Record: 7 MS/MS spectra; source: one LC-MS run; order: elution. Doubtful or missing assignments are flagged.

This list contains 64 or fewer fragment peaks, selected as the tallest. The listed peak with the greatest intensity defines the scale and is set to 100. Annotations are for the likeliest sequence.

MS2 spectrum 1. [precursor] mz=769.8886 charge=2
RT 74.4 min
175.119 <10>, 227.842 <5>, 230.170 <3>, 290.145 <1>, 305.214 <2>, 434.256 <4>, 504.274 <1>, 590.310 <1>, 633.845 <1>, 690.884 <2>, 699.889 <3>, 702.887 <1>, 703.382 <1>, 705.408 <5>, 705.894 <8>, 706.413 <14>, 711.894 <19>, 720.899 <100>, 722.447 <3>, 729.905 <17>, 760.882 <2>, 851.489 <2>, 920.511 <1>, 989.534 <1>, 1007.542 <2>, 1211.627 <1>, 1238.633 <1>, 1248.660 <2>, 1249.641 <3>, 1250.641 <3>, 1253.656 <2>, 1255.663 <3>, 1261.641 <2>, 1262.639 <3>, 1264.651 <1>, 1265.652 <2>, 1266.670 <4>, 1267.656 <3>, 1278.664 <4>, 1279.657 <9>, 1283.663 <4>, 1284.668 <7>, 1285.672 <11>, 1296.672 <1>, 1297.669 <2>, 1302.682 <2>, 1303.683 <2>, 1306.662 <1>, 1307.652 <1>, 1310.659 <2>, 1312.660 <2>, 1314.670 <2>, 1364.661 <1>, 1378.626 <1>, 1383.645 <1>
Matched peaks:
| m/z | ion |
|---|---|
| 175.119 | y1 |
| 290.145 | y2 |
| 722.447 | y3 |
| 851.489 | y4 |
| 434.256 | b1 |
| 1249.641 | b5 |
| 1364.661 | b6 |
| 920.511 | y5-H3PO4 |
| 1007.542 | y6-H3PO4 |
| 504.274 | y6-H3PO4++ |
| 590.310 | b3-H3PO4 |
| 1266.670 | b6-H3PO4 |
| 633.845 | b6-H3PO4++ |
| 720.899 | prec-H3PO4++ |
| 760.882 | prec-H2O++ |
| 305.214 | tag ion |
| 1250.641 | b5 iso1 |
Best match: (tmtpro)-ESS(ph)EK(tmtpro)DR (0.75) / (tmtpro)-ES(ph)SEK(tmtpro)DR (0.20)
Protein's organism: Homo sapiens

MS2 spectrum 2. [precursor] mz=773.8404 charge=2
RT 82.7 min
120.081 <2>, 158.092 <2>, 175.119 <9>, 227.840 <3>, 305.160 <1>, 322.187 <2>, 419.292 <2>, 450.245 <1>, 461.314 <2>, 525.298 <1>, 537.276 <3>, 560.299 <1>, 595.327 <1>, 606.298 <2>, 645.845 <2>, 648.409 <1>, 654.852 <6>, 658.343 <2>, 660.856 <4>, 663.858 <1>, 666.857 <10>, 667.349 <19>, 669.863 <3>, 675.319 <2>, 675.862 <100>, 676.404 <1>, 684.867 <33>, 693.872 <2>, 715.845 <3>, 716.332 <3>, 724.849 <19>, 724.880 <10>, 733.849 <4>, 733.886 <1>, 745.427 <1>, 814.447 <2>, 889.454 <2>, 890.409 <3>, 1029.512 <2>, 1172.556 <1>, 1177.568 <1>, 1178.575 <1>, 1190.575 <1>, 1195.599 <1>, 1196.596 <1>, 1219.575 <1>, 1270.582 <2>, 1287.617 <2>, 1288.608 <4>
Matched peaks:
| m/z | ion |
|---|---|
| 175.119 | y1 |
| 322.187 | y2 |
| 450.245 | y3 |
| 537.276 | y4 |
| 461.314 | b1 |
| 676.404 | b3 |
| 158.092 | y1-NH3 |
| 305.160 | y2-NH3 |
| 606.298 | y5-H3PO4 |
| 745.427 | b4-H3PO4 |
| 648.409 | a3 |
| 724.849 | prec-H3PO4++ |
| 120.081 | imm F |
Best match: (tmtpro)-RSQS(ph)S(ph)SQFR (0.90)
Theoretical neutral mass: 1545.6663 Da
Explained intensity: 16%
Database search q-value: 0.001
Protein's organism: Homo sapiens

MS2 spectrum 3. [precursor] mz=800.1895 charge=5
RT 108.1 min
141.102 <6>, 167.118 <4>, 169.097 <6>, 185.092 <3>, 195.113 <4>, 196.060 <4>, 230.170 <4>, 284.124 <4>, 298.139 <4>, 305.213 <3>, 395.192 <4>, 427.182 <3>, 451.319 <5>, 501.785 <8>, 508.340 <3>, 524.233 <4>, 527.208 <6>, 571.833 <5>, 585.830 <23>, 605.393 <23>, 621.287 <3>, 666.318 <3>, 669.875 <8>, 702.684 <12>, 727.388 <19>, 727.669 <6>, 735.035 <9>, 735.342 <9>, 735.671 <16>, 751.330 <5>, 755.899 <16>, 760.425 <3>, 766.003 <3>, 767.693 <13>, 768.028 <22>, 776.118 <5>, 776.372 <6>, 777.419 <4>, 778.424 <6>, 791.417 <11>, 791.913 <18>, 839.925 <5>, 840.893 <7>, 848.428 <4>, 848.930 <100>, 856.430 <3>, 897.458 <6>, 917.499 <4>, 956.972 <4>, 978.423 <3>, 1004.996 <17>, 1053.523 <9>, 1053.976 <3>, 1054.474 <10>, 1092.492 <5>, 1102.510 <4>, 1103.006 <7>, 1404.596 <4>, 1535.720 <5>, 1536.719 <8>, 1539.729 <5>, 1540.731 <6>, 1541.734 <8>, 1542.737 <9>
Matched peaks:
| m/z | ion |
|---|---|
| 451.319 | y1 |
| 508.340 | y2 |
| 605.393 | y3 |
| 840.893 | y13++ |
| 1053.976 | y17++ |
| 1102.510 | y18++ |
| 735.342 | y18+++ |
| 767.693 | y19+++ |
| 501.785 | b7++ |
| 585.830 | b9++ |
| 669.875 | b11++ |
| 727.388 | b12++ |
| 755.899 | b13++ |
| 791.417 | b14++ |
| 848.930 | b15++ |
| 897.458 | b16++ |
| 917.499 | y7-H3PO4 |
| 791.913 | y13-H3PO4++ |
| 856.430 | y14-H3PO4++ |
| 1004.996 | y17-H3PO4++ |
| 1053.523 | y18-H3PO4++ |
| 760.425 | b5-NH3 |
| 839.925 | b15-H2O++ |
| 141.102 | internal-PA-CO |
| 167.118 | internal-PP-CO |
| 169.097 | internal-PA |
| 195.113 | internal-PP |
| 284.124 | internal-PAD |
| 298.139 | internal-PAE |
| 395.192 | internal-PPAE |
| 427.182 | internal-PAEE |
| 524.233 | internal-PPAEE |
| 527.208 | internal-PADGAD |
| 621.287 | internal-PPPAEE |
| 666.318 | internal-PEARPD |
| 305.213 | tag ion |
| 735.671 | y18+++ iso1 |
| 768.028 | y19+++ iso1 |
| 1103.006 | y18++ iso1 |
Best match: (tmtpro)-ASASRPQPAPADGADPPPAEEPEARPDGEGS(ph)PGK(tmtpro) (0.90)
Theoretical neutral mass: 3995.9148 Da
Explained intensity: 74%
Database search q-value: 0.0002
Protein's organism: Homo sapiens

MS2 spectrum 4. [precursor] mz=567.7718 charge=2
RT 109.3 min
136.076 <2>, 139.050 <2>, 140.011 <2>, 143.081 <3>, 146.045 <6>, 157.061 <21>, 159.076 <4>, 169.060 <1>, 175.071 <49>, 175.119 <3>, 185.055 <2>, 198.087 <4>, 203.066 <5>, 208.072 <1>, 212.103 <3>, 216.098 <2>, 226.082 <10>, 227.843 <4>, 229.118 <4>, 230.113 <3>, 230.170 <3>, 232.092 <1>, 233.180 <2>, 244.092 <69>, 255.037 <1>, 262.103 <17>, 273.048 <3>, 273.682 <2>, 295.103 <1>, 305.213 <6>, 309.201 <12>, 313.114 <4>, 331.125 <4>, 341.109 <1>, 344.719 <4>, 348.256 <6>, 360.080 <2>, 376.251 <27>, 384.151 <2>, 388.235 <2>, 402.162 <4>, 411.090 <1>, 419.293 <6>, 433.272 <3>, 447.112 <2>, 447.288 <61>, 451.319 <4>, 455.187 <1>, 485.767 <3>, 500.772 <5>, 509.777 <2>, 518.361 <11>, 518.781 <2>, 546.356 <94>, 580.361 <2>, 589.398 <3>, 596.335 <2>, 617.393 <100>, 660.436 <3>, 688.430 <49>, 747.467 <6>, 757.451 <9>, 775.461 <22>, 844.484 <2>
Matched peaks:
| m/z | ion |
|---|---|
| 273.048 | y2 |
| 360.080 | y3 |
| 447.112 | y4 |
| 376.251 | b1 |
| 447.288 | b2 |
| 546.356 | b3 |
| 617.393 | b4 |
| 688.430 | b5 |
| 775.461 | b6 |
| 175.071 | y2-H3PO4 |
| 255.037 | y2-H2O |
| 262.103 | y3-H3PO4 |
| 757.451 | b6-H2O |
| 844.484 | b7-H2O |
| 348.256 | a1 |
| 419.293 | a2 |
| 518.361 | a3 |
| 589.398 | a4 |
| 660.436 | a5 |
| 747.467 | a6 |
| 518.781 | prec-H3PO4++ |
| 143.081 | internal-AA |
| 159.076 | internal-AS |
| 212.103 | internal-AAS-H2O |
| 230.113 | internal-AAS |
| 305.213 | tag ion |
Best match: (tmtpro)-AAVAASSS(ph)S (0.75) / (tmtpro)-AAVAASSSS(ph) (0.20)
Protein's organism: Homo sapiens

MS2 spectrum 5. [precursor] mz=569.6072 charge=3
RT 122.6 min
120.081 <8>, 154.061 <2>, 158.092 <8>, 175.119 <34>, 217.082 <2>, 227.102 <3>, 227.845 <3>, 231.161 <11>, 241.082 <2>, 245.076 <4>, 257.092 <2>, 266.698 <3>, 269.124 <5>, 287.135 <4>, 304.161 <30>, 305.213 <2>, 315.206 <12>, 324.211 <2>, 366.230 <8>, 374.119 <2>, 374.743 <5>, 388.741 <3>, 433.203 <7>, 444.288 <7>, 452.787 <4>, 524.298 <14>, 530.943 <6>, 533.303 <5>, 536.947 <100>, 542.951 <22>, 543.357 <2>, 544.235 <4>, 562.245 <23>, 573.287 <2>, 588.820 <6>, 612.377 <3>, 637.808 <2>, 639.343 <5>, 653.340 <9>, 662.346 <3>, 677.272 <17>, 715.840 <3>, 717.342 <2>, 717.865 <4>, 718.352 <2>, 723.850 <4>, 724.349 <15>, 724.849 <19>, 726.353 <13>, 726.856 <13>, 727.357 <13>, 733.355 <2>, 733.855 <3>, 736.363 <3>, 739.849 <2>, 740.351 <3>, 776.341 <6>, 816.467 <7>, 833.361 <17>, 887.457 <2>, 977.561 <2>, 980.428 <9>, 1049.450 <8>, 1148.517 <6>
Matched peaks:
| m/z | ion |
|---|---|
| 175.119 | y1 |
| 304.161 | y2 |
| 433.203 | y3 |
| 562.245 | y4 |
| 677.272 | y5 |
| 776.341 | y6 |
| 833.361 | y7 |
| 980.428 | y8 |
| 231.161 | b1++ |
| 573.287 | b7++ |
| 637.808 | b8++ |
| 158.092 | y1-NH3 |
| 287.135 | y2-NH3 |
| 544.235 | y4-H2O |
| 1049.450 | y9-H3PO4 |
| 1148.517 | y10-H3PO4 |
| 543.357 | b2-NH3 |
| 315.206 | b3-H3PO4++ |
| 388.741 | b4-H3PO4++ |
| 524.298 | b7-H3PO4++ |
| 588.820 | b8-H3PO4++ |
| 653.340 | b9-H3PO4++ |
| 717.865 | b10-H3PO4++ |
| 536.947 | prec-H3PO4+++ |
| 217.082 | internal-DE-CO |
| 245.076 | internal-DE |
| 374.119 | internal-DEE |
| 120.081 | imm F |
| 305.213 | tag ion |
Best match: (tmtpro)-RVS(ph)FGVDEEER (0.99)
Theoretical neutral mass: 1705.7997 Da
Explained intensity: 64%
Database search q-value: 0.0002
Protein's organism: Homo sapiens

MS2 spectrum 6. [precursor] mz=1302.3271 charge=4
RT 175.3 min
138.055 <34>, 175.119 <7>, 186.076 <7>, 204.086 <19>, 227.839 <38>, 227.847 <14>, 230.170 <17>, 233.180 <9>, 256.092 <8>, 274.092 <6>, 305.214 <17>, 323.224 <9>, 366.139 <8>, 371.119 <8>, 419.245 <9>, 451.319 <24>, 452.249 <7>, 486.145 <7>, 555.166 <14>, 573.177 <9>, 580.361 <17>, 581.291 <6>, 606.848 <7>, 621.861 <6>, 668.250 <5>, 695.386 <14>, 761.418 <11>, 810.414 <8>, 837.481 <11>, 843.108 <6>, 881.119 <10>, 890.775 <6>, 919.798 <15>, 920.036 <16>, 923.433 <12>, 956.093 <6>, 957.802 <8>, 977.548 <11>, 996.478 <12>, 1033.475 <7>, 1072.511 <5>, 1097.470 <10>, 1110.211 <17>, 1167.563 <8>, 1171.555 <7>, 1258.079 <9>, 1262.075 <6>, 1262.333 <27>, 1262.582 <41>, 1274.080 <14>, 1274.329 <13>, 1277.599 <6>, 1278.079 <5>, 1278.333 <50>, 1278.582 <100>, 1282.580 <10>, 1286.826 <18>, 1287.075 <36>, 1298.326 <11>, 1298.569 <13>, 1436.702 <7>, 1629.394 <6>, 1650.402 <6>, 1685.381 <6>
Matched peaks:
| m/z | ion |
|---|---|
| 451.319 | y1 |
| 580.361 | y2 |
| 695.386 | y3 |
| 810.414 | y4 |
| 621.861 | y5++ |
| 920.036 | y10++ |
| 977.548 | y11++ |
| 761.418 | y14+++ |
| 452.249 | b1 |
| 581.291 | b2 |
| 1097.470 | b8 |
| 1033.475 | b8-CH4SO |
| 305.214 | tag ion |
Best match: (tmtpro)-M(ox)ESEGGADDS(ph)AEEGDLLDDDDNEDRGDDQLELIK(tmtpro)DDEK(tmtpro) (0.75) / (tmtpro)-M(ox)ES(ph)EGGADDSAEEGDLLDDDDNEDRGDDQLELIK(tmtpro)DDEK(tmtpro) (0.15)
Protein's organism: Homo sapiens

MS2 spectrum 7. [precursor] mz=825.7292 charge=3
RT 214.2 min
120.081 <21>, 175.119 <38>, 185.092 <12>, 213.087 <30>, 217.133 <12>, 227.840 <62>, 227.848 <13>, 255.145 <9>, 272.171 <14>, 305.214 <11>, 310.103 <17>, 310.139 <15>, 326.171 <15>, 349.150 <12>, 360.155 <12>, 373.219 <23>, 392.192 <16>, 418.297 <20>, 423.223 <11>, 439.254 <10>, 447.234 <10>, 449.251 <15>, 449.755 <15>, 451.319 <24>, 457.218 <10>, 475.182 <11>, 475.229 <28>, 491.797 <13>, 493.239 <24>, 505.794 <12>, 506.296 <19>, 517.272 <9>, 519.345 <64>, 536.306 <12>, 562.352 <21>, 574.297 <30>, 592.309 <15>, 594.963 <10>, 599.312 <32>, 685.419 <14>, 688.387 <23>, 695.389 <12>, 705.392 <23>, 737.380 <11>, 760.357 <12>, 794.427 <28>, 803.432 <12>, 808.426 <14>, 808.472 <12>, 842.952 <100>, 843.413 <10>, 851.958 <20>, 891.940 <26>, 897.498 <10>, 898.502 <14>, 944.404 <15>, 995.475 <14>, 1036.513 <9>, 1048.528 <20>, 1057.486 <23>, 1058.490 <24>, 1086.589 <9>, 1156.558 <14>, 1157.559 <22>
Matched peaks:
| m/z | ion |
|---|---|
| 175.119 | y1 |
| 272.171 | y2 |
| 517.272 | y5 |
| 760.357 | y7 |
| 418.297 | b1 |
| 519.345 | b2 |
| 995.475 | b6 |
| 255.145 | y2-NH3 |
| 944.404 | y9-H3PO4 |
| 1057.486 | y10-H3PO4 |
| 1156.558 | y11-H3PO4 |
| 685.419 | b4-H3PO4 |
| 897.498 | b6-H3PO4 |
| 326.171 | internal-PDI |
| 439.254 | internal-PDII |
| 493.239 | internal-IVLS(ph) |
| 305.214 | tag ion |
| 1058.490 | y10-H3PO4 iso1 |
Best match: (tmtpro)-LTPS(ph)PDIIVLS(ph)DNEASSPR (0.95)
Theoretical neutral mass: 2474.1668 Da
Explained intensity: 28%
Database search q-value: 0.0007
Protein's organism: Homo sapiens

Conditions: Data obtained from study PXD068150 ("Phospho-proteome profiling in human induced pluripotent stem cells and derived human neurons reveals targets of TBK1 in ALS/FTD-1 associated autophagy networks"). The sample material stems from Homo sapiens. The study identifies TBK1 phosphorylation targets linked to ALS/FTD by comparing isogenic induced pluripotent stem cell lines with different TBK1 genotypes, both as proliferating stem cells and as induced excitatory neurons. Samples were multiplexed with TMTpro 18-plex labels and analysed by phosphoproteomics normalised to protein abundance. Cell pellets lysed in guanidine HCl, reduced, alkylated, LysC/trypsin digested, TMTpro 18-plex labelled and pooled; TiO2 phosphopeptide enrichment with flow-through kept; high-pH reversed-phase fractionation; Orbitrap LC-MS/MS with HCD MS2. Recorded for this sample: method: TMTpro 18-plex, Orbitrap HCD MS2. The peptides result from digestion with trypsin. Note that fragmentation was by HCD.